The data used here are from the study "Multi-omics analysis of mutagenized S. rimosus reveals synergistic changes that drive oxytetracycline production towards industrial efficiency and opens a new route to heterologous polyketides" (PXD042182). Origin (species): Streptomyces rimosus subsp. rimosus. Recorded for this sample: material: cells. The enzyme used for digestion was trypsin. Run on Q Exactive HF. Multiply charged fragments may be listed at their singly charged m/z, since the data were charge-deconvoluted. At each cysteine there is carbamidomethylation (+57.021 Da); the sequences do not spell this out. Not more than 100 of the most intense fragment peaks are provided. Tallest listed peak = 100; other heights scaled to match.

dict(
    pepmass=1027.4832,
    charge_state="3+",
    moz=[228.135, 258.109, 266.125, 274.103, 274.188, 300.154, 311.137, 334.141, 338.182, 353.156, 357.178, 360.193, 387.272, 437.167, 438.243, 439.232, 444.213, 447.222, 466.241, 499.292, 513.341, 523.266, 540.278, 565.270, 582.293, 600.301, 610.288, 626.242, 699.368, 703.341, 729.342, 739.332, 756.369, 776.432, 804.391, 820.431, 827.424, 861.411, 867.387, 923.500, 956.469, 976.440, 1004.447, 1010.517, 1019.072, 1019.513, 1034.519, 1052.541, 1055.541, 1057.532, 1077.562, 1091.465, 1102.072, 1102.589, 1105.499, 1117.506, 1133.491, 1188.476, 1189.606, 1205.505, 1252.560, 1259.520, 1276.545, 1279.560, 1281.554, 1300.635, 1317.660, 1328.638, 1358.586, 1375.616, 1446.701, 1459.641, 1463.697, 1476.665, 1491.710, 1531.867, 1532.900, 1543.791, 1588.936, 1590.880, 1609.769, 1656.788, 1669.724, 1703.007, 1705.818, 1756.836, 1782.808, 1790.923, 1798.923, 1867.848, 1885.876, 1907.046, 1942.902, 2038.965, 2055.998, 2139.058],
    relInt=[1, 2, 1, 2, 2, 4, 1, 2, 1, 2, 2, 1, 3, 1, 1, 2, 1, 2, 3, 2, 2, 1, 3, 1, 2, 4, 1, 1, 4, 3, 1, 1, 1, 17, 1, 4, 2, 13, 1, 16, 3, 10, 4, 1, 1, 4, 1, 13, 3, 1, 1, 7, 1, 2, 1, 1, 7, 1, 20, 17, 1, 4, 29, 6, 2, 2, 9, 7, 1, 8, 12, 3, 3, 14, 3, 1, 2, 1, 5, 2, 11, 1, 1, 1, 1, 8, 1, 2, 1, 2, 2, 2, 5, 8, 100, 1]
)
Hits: {"AEKDGVVQEVSADYITVANDDGTYTTYR": "99%"}
Formula: C132H202N34O51
Calculated mass: 3079.4258 Da
Share of listed intensity explained: 34%
Bonds covered: 21 of 27
Protein match: DNA-directed RNA polymerase subunit beta (rpoB, A0ABY3Z409)
Position in protein: 630-657
Organism: Streptomyces rimosus
Order not shown by the fragments: A1-D4, G5-V6, S11-A12, Y27-R28
Annotated peaks: 338.182 y2, 439.232 y3, 540.278 y4, 703.341 y5, 804.391 y6, 861.411 y7, 976.440 y8, 1091.465 y9, 1205.505 y10, 1276.545 y11, 1375.616 y12, 1476.665 y13, 1867.848 y16, 444.213 b4, 600.301 b6, 699.368 b7, 827.424 b8, 956.469 b9, 1055.541 b10, 1328.638 b13, 1491.710 b14, 1705.818 b16, 1188.476 y10-NH3, 1259.520 y11-NH3, 1358.586 y12-NH3, 1459.641 y13-NH3, 1004.447 y18-H2O^2, 582.293 b6-H2O, 1300.635 a13, 1463.697 a14, 274.103 int(SAD), 357.178 int(VQE), 437.167 int(SADY)